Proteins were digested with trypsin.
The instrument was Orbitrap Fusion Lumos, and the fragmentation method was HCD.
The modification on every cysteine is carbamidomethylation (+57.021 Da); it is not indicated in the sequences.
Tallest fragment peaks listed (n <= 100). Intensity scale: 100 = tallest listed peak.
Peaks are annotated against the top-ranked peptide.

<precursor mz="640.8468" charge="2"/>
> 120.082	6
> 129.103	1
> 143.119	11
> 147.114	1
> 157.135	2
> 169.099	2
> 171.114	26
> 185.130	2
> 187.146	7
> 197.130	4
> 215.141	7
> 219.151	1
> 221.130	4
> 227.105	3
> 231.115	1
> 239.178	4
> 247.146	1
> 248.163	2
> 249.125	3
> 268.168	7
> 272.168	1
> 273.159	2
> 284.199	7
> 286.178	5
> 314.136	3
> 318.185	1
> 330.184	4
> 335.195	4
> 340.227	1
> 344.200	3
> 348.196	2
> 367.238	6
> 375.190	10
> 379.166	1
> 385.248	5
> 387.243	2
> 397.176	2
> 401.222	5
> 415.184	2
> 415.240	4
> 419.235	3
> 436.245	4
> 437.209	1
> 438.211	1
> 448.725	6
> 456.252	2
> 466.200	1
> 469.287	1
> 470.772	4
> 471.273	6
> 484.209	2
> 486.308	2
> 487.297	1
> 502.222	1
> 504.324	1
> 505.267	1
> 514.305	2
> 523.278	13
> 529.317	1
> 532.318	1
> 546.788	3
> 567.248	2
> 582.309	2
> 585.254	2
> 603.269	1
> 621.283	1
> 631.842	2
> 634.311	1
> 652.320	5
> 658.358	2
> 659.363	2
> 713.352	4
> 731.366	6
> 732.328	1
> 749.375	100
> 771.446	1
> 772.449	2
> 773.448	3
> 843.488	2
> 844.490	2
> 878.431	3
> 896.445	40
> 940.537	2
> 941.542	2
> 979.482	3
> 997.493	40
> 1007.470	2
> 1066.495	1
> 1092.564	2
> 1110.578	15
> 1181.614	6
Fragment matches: [(147.114, "y1"), (248.163, "y2"), (335.195, "y3"), (436.245, "y4"), (523.278, "y5"), (652.320, "y6"), (749.375, "y7"), (375.190, "y7(2+)"), (896.445, "y8"), (448.725, "y8(2+)"), (997.493, "y9"), (1110.578, "y10"), (1181.614, "y11"), (171.114, "b2"), (284.199, "b3"), (385.248, "b4"), (532.318, "b5"), (129.103, "y1-H2O"), (505.267, "y5-H2O"), (634.311, "y6-H2O"), (731.366, "y7-H2O"), (878.431, "y8-H2O"), (979.482, "y9-H2O"), (1092.564, "y10-H2O"), (546.788, "y10-H2O(2+)"), (582.309, "y11-H2O(2+)"), (367.238, "b4-H2O"), (514.305, "b5-H2O"), (143.119, "a2"), (504.324, "a5"), (631.842, "parent-H2O(2+)"), (157.135, "internal AL-CO"), (185.130, "internal AL"), (187.146, "internal LT-CO"), (197.130, "internal LT-H2O"), (215.141, "internal LT"), (221.130, "internal TF-CO"), (227.105, "internal PE"), (231.115, "internal TF-H2O"), (249.125, "internal TF"), (268.168, "internal ALT-H2O"), (286.178, "internal ALT"), (314.136, "internal PES"), (415.184, "internal PEST"), (502.222, "internal PESTS"), (603.269, "internal PESTST"), (120.082, "imm. F")]
Best hit: VALTFPESTSTK (confident, 99%)
PTMs: none
Molecular formula: C57H93N13O20
Precursor error: +10.2 ppm
Cleavages seen: 11 of 11
Observed mass: 1279.679 Da